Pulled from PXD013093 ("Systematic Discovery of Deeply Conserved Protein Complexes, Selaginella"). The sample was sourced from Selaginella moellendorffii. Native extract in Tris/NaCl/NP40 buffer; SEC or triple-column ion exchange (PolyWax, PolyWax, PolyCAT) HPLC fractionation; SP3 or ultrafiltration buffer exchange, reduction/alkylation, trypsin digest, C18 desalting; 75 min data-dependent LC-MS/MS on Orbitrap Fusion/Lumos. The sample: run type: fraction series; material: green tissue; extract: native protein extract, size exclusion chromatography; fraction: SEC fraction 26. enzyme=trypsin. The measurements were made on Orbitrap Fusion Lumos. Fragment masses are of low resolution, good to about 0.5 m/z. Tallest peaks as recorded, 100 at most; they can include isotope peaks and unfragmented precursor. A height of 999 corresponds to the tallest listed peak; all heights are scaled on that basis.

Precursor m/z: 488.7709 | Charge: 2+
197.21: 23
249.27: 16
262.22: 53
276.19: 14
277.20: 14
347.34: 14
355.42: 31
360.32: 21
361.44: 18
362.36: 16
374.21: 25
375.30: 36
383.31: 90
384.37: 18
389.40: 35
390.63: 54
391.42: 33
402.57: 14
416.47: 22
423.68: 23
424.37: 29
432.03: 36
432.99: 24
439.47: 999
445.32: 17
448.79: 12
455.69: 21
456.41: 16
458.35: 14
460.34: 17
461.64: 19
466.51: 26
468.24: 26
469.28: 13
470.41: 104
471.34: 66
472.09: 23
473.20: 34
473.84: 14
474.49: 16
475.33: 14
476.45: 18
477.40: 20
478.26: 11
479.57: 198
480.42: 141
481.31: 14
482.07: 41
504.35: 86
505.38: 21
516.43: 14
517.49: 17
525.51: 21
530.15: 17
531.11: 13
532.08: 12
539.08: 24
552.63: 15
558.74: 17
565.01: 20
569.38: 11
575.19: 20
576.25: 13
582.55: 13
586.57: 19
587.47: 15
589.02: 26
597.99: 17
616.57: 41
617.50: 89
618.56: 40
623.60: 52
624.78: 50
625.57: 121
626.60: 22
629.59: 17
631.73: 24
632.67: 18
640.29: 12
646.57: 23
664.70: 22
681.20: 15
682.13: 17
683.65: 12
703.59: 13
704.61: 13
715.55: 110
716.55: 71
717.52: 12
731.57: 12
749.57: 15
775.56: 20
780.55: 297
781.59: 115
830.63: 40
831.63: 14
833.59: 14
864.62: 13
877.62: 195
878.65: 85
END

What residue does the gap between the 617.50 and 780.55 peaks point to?
The gap comes to 163.05. The residue that fits is tyrosine (Y), residue mass 163.06.

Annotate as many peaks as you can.
mz,ion
197.21,b2
262.22,y2
360.32,b3
439.47,y7²⁺
504.35,y4
505.38,y4 iso1
617.50,y5
618.56,y5 iso1
715.55,b6
780.55,y6
781.59,y6 iso1
830.63,b7
831.63,b7 iso1
877.62,y7
878.65,y7 iso1

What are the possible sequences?
VPYLLEDK, 99%

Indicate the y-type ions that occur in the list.
y2, y4, y5, y6 and y7.

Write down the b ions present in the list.
b2, b3, b6 and b7.

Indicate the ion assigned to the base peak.
For m/z 439.47, the assignment is y7²⁺: the last 7 residues (PYLLEDK), charge 2+.